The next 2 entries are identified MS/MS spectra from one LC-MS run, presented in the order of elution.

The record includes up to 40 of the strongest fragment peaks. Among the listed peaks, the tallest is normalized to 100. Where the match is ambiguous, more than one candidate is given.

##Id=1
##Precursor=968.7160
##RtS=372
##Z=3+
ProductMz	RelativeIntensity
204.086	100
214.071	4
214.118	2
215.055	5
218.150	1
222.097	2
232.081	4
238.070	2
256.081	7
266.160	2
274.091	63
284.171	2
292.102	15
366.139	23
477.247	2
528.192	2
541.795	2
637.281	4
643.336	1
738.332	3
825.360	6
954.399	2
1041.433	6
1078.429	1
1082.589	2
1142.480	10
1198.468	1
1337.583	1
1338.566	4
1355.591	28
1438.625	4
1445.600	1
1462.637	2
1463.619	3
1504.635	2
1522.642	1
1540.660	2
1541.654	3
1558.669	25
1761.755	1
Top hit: N[+1548.5448]VTSESTC[+57.0215]C[+57.0215]VAK
Match confidence: fairly high
Other contenders: n/a
Peak assignments: {"204.086": "HexNAc oxonium", "274.091": "NeuAc-H2O oxonium", "1355.591": "Y0", "1558.669": "Y1", "366.139": "HexHexNAc oxonium", "292.102": "NeuAc oxonium", "1142.480": "y10", "825.360": "y7", "1041.433": "y9", "637.281": "y5", "738.332": "y6", "477.247": "y4", "954.399": "y8", "528.192": "Hex2HexNAc oxonium", "214.118": "b2", "1761.755": "Y2", "218.150": "y2"}

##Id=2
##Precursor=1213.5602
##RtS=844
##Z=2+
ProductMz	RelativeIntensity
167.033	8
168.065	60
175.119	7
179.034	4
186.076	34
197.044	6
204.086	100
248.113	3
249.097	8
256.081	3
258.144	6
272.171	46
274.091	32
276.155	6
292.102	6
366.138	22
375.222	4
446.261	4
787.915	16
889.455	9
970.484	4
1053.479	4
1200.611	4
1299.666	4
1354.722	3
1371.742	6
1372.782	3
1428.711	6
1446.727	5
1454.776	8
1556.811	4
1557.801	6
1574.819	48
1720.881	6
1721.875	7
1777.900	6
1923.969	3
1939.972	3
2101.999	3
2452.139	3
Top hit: C[+57.0215]RPINATLAVEK plus an N-glycan near 1054 Da; its composition is open
Match confidence: fairly high
Other contenders: n/a
Peak assignments: {"204.086": "HexNAc oxonium", "168.065": "HexNAc-2H2O oxonium", "1574.819": "Y1", "186.076": "HexNAc-H2O oxonium", "366.138": "HexHexNAc oxonium", "787.915": "Y1++", "889.455": "Y2++", "1777.900": "Y2", "258.144": "y2-H2O", "276.155": "y2", "1371.742": "Y0", "375.222": "y3", "446.261": "y4", "970.484": "Y3++", "2101.999": "Y4", "1939.972": "Y3"}

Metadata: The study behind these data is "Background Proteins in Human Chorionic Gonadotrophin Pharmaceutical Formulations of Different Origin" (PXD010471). Material from Homo sapiens was analysed. The study surveys proteins other than human chorionic gonadotrophin in commercial hCG pharmaceutical formulations. Several batches of urine-derived products and one recombinant product were digested and analysed by shotgun proteomics to identify contaminating urinary proteins. Formulations dissolved in 50 mM TEAB, reduced with DTT, alkylated with iodoacetamide, trypsin-digested overnight; LC-MS/MS on a Q Exactive. The protease used was trypsin. Which instrument and fragmentation? Q Exactive and HCD.